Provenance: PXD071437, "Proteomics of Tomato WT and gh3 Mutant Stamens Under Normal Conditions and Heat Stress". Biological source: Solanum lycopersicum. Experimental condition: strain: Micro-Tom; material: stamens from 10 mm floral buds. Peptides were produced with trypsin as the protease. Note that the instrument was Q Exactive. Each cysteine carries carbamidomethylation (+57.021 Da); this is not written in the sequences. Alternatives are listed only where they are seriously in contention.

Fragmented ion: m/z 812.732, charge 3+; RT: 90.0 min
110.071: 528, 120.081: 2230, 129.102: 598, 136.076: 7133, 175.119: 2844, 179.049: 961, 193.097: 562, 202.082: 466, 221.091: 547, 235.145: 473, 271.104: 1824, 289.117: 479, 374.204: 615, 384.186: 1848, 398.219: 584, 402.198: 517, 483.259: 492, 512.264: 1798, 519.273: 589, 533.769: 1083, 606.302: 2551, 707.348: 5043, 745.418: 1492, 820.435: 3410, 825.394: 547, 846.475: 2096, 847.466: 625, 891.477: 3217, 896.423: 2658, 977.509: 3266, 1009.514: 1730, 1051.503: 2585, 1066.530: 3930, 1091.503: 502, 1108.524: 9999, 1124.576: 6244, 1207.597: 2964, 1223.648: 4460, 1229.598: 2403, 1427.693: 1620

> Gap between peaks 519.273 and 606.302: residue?
The distance between the peaks is 87.029, which fits the residue mass of serine (S), 87.032.

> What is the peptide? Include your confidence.
FLHNPSEAIGYVGCALTSNMVR - 99%

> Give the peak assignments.
* 1108.52 = y10
* 136.08 = Y immonium
* 707.35 = y6
* 1066.53 = b10
* 820.44 = y7
* 891.48 = y8
* 1207.60 = y11
* 175.12 = y1
* 896.42 = b8
* 1051.50 = y9
* 606.30 = y5
* 1229.60 = b11
* 120.08 = F immonium
* 512.26 = b4
* 1009.51 = b9
* 1427.69 = y13
* 533.77 = b10++
* 519.27 = y4
* 398.22 = b3
* 193.10 = int. GY-CO
* 221.09 = int. GY
* 825.39 = b7
* 110.07 = H immonium
* 1091.50 = y10-NH3
* 202.08 = int. SN

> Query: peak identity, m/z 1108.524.
The peak at m/z 1108.524 is assigned to y10, which represents the last 10 residues (GCALTSNMVR), charge 1+.